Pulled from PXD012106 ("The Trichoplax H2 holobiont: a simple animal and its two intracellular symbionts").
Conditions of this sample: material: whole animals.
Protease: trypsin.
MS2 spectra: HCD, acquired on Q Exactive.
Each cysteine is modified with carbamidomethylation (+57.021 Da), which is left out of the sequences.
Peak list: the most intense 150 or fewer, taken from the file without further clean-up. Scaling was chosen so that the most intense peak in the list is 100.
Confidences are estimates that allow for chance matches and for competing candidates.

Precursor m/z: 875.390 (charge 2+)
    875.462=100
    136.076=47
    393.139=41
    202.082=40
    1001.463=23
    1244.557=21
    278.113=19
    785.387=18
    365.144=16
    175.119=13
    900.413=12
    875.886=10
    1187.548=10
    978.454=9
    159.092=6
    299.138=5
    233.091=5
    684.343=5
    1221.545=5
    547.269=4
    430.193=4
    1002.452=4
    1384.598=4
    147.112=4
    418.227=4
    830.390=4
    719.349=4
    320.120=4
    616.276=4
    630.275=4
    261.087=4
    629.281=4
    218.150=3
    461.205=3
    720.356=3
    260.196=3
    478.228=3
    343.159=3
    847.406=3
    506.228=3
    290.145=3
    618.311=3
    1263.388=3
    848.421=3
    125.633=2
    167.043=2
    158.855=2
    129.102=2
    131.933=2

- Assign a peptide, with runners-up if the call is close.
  {"YNDLGWTDTGSHLDR": "high, 90%"}

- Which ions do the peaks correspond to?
  136.076 is Imm-Y | 159.092 is Imm-W | 175.119 is y1 | 261.087 is b2-NH3 | 278.113 is b2 | 290.145 is y2 | 343.159 is internal-NDL | 365.144 is a3 | 393.139 is b3 | 478.228 is a4 | 506.228 is b4 | 684.343 is y6 | 785.387 is y7 | 900.413 is y8 | 1001.463 is y9 | 1187.548 is y10 | 1244.557 is y11

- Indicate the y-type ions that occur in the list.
  y1, y2, y6, y7, y8, y9, y10 and y11.